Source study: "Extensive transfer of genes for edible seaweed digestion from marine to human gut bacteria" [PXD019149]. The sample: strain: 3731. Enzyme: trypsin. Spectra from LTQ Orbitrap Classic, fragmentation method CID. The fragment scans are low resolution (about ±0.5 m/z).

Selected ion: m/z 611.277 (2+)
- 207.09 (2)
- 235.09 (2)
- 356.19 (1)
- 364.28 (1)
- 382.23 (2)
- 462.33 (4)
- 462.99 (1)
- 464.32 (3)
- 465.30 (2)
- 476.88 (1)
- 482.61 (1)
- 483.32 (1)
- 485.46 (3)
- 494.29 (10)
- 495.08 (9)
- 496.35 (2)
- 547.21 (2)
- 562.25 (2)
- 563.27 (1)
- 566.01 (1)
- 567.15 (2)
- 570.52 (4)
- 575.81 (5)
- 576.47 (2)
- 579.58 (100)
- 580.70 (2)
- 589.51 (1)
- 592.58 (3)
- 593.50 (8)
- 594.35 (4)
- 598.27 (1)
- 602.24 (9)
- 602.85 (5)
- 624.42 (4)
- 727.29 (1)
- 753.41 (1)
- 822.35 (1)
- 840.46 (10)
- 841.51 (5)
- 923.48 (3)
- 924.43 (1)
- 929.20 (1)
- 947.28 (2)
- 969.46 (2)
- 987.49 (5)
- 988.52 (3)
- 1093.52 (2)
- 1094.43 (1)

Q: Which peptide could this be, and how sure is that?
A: AYM(+15.99)SEEGYKK - 99%

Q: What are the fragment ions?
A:
485.46	y8-H2O++
494.29	y8++
575.81	y9++
602.24	p-H2O++
624.42	y5
840.46	y7
841.51	y7 isotope
947.28	b8
987.49	y8
988.52	y8 isotope